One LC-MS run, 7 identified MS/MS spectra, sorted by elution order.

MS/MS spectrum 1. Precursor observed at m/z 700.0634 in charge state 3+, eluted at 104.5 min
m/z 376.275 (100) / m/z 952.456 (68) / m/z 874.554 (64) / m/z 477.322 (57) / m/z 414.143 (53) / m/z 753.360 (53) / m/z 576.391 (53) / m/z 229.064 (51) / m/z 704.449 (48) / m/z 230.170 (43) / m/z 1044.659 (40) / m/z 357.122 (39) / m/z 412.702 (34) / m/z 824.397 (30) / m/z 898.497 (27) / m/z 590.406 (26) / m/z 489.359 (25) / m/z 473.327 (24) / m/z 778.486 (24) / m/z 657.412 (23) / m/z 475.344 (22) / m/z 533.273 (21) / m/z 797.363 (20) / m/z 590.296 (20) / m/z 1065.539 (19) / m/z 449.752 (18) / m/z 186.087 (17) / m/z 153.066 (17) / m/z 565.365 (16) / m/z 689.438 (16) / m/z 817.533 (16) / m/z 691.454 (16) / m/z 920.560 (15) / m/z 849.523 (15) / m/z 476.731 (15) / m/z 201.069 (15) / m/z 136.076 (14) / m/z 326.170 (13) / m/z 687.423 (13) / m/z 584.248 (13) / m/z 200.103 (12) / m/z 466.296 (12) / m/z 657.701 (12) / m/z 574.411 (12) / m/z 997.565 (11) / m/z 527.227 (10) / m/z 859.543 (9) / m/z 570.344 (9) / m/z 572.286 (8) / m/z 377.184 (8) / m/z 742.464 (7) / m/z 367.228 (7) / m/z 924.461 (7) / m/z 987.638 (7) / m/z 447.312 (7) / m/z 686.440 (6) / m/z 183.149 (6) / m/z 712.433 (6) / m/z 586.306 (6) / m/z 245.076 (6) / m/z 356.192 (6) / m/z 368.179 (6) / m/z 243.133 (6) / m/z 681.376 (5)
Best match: (tmt)-ADSSYAQLLAASTLTK(tmt) - 0.99
Matched peaks: 376.275 -> y1; 952.456 -> b7; 477.322 -> y2; 753.360 -> b5; 230.170 -> intact tag; 824.397 -> b6; 590.406 -> y3; 778.486 -> y5; 590.296 -> b4; 1065.539 -> b8; 691.454 -> y4; 920.560 -> y7; 849.523 -> y6; 136.076 -> imm(Y); 572.286 -> b4-H2O; 924.461 -> a7

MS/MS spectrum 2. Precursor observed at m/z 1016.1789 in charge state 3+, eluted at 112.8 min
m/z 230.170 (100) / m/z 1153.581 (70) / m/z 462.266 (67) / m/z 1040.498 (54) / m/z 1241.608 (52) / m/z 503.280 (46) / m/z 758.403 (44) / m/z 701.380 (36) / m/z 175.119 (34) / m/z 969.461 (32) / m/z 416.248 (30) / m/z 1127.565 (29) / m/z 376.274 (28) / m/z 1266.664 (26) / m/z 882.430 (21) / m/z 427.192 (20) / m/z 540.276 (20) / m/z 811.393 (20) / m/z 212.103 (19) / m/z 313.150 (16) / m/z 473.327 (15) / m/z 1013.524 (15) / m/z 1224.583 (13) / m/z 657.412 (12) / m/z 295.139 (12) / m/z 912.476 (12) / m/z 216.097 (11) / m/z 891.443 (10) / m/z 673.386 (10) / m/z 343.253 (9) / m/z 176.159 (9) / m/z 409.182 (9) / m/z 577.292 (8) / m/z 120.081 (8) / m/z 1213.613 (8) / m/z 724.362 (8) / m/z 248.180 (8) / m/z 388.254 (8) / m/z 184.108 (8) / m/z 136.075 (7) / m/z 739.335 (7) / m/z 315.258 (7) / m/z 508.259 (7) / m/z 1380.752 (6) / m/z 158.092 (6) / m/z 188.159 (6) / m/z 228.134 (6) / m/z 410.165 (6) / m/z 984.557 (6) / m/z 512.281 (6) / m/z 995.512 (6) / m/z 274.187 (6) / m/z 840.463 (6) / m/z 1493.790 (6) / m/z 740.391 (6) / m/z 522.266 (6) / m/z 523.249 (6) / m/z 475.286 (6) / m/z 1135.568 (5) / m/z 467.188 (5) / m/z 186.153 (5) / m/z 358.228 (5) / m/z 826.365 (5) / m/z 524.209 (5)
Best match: (tmt)-WSPTGPGTNNPNTNLILASASFDSTVR - 0.90
Matched peaks: 230.170 -> intact tag; 1153.581 -> y11; 462.266 -> y4; 1040.498 -> y10; 1241.608 -> b10; 503.280 -> b2; 758.403 -> b5; 701.380 -> b4; 175.119 -> y1; 969.461 -> y9; 416.248 -> b1; 1127.565 -> b9; 1266.664 -> y12; 882.430 -> y8; 427.192 -> internal TNNP; 540.276 -> internal PNTNL; 811.393 -> y7; 212.103 -> internal NP; 313.150 -> internal PNT; 1013.524 -> b8; 1224.583 -> b10-NH3; 295.139 -> internal PNT-H2O; 912.476 -> b7; 216.097 -> internal TN; 673.386 -> a4; 577.292 -> y5; 120.081 -> imm(F); 1213.613 -> a10; 724.362 -> y6; 388.254 -> a1; 184.108 -> internal NP-CO; 158.092 -> y1-NH3; 228.134 -> internal NL; 995.512 -> b8-H2O; 274.187 -> y2; 1493.790 -> y14; 740.391 -> b5-H2O; 475.286 -> a2; 1135.568 -> y11-H2O

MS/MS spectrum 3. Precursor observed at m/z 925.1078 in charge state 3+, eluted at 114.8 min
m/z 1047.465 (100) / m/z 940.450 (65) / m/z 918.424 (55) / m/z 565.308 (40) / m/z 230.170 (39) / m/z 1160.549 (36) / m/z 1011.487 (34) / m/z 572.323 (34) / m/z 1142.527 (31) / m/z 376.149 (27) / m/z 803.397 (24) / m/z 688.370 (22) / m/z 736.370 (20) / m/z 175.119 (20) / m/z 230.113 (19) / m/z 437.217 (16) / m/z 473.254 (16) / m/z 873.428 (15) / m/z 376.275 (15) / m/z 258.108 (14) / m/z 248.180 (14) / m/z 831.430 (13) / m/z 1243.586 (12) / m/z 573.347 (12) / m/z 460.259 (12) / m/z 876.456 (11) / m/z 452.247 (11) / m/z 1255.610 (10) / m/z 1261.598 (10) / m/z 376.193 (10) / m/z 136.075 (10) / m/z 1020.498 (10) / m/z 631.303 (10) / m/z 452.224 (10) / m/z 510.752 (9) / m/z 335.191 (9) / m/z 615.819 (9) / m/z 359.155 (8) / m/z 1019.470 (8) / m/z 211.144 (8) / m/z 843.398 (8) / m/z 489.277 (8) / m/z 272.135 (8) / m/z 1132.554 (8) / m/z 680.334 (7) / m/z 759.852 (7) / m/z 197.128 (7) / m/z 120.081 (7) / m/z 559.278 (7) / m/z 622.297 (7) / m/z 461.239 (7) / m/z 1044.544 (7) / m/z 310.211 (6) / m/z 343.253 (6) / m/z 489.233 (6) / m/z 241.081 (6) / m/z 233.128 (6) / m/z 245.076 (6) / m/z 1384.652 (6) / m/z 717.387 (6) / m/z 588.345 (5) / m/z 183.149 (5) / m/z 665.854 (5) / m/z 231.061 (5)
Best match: (tmt)-TEIDDDELTQELMAPYDIYNR - 0.99
Matched peaks: 1047.465 -> b7; 940.450 -> y7; 918.424 -> b6; 565.308 -> y4; 230.170 -> intact tag; 1160.549 -> b8; 1011.487 -> y8; 1142.527 -> y9; 376.149 -> internal PYD; 803.397 -> b5; 688.370 -> b4; 175.119 -> y1; 230.113 -> internal TQ; 258.108 -> internal QE; 1243.586 -> b9-H2O; 573.347 -> b3; 460.259 -> b2; 1255.610 -> y10; 1261.598 -> b9; 136.075 -> imm(Y); 452.224 -> y3; 359.155 -> internal TQE; 1019.470 -> a7; 843.398 -> y6; 272.135 -> y2-NH3; 1132.554 -> a8; 680.334 -> y5; 489.233 -> internal PYDI; 245.076 -> internal DE; 1384.652 -> y11; 231.061 -> internal DD

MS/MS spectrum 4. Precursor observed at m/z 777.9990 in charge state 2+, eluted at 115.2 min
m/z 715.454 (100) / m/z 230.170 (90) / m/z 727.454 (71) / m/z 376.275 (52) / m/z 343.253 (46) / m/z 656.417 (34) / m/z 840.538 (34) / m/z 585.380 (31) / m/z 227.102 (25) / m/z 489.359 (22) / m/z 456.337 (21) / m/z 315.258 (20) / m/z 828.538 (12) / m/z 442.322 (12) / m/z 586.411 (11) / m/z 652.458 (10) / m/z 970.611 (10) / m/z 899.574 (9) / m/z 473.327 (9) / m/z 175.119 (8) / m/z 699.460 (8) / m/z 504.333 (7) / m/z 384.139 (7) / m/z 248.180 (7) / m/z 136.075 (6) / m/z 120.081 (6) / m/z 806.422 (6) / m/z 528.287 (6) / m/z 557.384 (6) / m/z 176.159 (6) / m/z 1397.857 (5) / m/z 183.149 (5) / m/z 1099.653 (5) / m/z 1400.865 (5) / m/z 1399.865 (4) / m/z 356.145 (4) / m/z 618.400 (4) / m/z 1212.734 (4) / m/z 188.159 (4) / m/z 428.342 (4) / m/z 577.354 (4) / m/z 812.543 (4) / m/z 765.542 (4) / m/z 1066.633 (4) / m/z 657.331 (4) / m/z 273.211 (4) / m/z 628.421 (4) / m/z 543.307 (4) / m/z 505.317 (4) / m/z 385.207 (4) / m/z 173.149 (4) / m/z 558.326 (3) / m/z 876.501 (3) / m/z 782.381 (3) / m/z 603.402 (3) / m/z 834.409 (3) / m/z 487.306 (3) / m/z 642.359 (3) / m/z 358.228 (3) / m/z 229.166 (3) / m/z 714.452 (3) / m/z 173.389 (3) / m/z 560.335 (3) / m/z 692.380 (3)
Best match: (tmt)-LLEAAIPELK(tmt) - 0.99
Matched peaks: 715.454 -> y4; 230.170 -> intact tag; 727.454 -> b5; 376.275 -> y1; 343.253 -> b1; 656.417 -> b4; 840.538 -> b6; 585.380 -> b3; 227.102 -> internal PE; 489.359 -> y2; 456.337 -> b2; 315.258 -> a1; 828.538 -> y5; 970.611 -> y7; 899.574 -> y6; 699.460 -> a5; 557.384 -> a3; 1099.653 -> y8; 618.400 -> y3; 1212.734 -> y9; 428.342 -> a2; 812.543 -> a6; 1066.633 -> b8; 628.421 -> a4; 385.207 -> internal LEAA

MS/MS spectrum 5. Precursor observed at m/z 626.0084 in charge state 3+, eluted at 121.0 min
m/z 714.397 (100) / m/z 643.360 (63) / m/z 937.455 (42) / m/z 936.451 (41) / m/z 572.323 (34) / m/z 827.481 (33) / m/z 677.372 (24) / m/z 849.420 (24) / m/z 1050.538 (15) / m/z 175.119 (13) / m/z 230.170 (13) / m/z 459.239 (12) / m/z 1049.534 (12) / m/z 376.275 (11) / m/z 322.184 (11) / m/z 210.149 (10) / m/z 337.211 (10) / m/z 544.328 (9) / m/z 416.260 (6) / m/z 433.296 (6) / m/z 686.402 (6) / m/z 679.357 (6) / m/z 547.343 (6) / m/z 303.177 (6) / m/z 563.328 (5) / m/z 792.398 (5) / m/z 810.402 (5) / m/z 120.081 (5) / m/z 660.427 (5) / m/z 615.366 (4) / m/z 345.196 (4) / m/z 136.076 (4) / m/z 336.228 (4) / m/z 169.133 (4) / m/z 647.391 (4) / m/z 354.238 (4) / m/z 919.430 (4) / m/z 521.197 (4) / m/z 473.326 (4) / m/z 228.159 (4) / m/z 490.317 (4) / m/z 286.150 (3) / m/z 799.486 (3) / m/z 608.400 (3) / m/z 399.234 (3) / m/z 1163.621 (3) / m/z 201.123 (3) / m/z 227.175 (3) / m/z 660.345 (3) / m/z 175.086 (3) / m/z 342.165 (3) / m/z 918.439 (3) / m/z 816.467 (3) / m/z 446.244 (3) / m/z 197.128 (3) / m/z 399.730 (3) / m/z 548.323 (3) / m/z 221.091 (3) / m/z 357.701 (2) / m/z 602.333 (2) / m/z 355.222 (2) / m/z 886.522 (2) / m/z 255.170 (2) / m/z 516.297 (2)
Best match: (tmt)-DGGIAALLSGDNFLQR - 0.99
Matched peaks: 714.397 -> b6; 643.360 -> b5; 937.455 -> y8 M+1; 936.451 -> y8; 572.323 -> b4; 827.481 -> b7; 677.372 -> y5; 849.420 -> y7; 1050.538 -> y9 M+1; 175.119 -> y1; 230.170 -> intact tag; 459.239 -> b3; 1049.534 -> y9; 544.328 -> a4; 416.260 -> y3; 686.402 -> a6; 303.177 -> y2; 563.328 -> y4; 792.398 -> y6; 120.081 -> imm(F); 615.366 -> a5; 345.196 -> b1; 919.430 -> y8-NH3; 286.150 -> y2-NH3; 799.486 -> a7; 399.234 -> y3-NH3; 201.123 -> internal LS; 227.175 -> internal LL; 660.345 -> y5-NH3; 918.439 -> y8-H2O
Likely co-fragmented peptide: (tmt)-DGVTLTLSTLVDGK(tmt)/3 at m/z 626.37, with 376.275 -> y1; 433.296 -> y2; 548.323 -> y3; 602.333 -> b4; 647.391 -> y4; 816.467 -> b6

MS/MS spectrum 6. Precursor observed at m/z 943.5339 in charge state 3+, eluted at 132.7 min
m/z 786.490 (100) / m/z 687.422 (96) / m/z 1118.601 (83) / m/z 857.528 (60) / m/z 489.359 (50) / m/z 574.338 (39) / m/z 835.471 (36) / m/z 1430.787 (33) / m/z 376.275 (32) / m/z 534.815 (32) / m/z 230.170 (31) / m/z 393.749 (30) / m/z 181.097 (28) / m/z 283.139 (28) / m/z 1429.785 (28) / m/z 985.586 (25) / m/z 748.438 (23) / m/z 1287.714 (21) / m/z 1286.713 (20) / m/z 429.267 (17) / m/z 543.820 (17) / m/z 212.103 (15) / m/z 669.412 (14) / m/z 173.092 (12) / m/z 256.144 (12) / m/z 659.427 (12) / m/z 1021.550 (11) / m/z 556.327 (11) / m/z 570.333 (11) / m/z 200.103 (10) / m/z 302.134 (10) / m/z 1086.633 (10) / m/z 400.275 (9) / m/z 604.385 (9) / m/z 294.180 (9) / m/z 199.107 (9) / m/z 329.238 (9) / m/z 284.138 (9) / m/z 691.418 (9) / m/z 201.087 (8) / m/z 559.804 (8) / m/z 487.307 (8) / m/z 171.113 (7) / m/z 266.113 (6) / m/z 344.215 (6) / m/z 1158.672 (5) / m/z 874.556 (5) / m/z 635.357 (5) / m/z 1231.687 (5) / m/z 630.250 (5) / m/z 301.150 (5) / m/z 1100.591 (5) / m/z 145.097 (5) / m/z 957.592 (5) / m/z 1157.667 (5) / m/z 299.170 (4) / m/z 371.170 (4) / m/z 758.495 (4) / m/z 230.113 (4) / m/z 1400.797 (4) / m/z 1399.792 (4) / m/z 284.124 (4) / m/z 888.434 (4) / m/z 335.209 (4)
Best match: (tmt)-VASSIVAQTAEIPTLPWSGSDLK(tmt) - 0.99
Matched peaks: 786.490 -> b6; 687.422 -> b5; 1118.601 -> y8; 857.528 -> b7; 489.359 -> y2; 574.338 -> b4; 835.471 -> y6; 1430.787 -> y11 M+1; 376.275 -> y1; 230.170 -> intact tag; 181.097 -> internal PT-H2O; 283.139 -> internal AQT-H2O; 1429.785 -> y11; 985.586 -> b8; 748.438 -> y5; 1287.714 -> b11 M+1; 1286.713 -> b11; 212.103 -> internal QT-H2O; 669.412 -> b5-H2O; 173.092 -> internal TA; 256.144 -> internal PW-CO; 659.427 -> a5; 1021.550 -> y7; 556.327 -> b4-H2O; 200.103 -> internal AQ; 302.134 -> internal TAE; 1086.633 -> b9; 400.275 -> b2; 604.385 -> y3; 294.180 -> y3-NH3^2; 199.107 -> internal PT; 329.238 -> b1; 284.138 -> internal PW; 691.418 -> y4; 201.087 -> internal AE; 559.804 -> y8^2; 487.307 -> b3; 171.113 -> internal VA; 1158.672 -> b10 M+1; 1231.687 -> y9; 630.250 -> internal PWSGSD; 301.150 -> internal AQT; 1100.591 -> y8-H2O; 145.097 -> internal TA-CO; 957.592 -> a8; 1157.667 -> b10; 299.170 -> internal VAQ; 371.170 -> internal PWS; 758.495 -> a6; 230.113 -> internal QT; 1400.797 -> b12 M+1; 1399.792 -> b12; 284.124 -> internal TAE-H2O

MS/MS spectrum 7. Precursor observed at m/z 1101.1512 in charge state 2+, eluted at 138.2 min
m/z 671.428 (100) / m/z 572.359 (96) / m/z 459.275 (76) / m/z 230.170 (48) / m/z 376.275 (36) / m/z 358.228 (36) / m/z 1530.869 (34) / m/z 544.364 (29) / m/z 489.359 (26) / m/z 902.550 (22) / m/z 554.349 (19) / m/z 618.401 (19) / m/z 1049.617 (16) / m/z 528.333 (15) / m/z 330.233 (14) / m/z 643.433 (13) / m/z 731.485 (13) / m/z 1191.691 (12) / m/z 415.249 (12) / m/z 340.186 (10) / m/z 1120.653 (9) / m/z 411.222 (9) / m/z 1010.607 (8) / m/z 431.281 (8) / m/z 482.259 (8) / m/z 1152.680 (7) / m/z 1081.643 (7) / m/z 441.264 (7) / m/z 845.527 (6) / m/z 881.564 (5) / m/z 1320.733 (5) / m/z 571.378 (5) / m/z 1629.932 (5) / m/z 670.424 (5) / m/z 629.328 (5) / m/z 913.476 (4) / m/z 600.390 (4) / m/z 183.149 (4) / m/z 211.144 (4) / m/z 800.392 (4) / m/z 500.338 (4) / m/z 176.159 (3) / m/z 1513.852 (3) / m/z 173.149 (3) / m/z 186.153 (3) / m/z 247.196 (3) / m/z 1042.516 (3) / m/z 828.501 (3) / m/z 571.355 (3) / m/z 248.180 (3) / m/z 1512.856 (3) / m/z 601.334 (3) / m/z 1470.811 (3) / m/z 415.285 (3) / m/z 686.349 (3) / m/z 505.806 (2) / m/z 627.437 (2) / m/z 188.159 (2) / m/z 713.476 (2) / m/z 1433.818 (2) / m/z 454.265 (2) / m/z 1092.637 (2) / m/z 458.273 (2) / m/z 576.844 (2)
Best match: (tmt)-QTIVPLEAAFGNLEIK(tmt) - 0.99
Matched peaks: 671.428 -> b4; 572.359 -> b3; 459.275 -> b2; 230.170 -> intact tag; 376.275 -> y1; 358.228 -> b1; 1530.869 -> y12; 544.364 -> a3; 489.359 -> y2; 902.550 -> y6; 554.349 -> b3-H2O; 618.401 -> y3; 1049.617 -> y7; 330.233 -> a1; 643.433 -> a4; 731.485 -> y4; 1191.691 -> y9; 340.186 -> internal PLE; 1120.653 -> y8; 411.222 -> internal PLEA; 1010.607 -> b7; 431.281 -> a2; 482.259 -> internal PLEAA; 1152.680 -> b9; 1081.643 -> b8; 441.264 -> b2-H2O; 845.527 -> y5; 881.564 -> b6; 1320.733 -> y10; 1629.932 -> y13; 629.328 -> internal PLEAAF; 600.390 -> y3-H2O; 183.149 -> internal PL-CO; 211.144 -> internal PL; 1513.852 -> y12-NH3; 828.501 -> y5-NH3; 1512.856 -> y12-H2O; 1470.811 -> b12; 713.476 -> y4-H2O; 1433.818 -> y11; 1092.637 -> precursor-NH3^2

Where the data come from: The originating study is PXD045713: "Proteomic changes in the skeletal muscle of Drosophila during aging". Sample organism: Drosophila melanogaster. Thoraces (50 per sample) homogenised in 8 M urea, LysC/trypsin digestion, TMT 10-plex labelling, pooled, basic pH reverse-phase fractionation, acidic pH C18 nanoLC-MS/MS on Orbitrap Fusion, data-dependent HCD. Recorded for this sample: run type: fraction series; strain: w1118; material: thorax (skeletal muscle), male; mixed conditions: age 1 week and 8 weeks; fraction: 1. Proteins were subjected to digestion with trypsin. These are HCD spectra acquired on Orbitrap Fusion.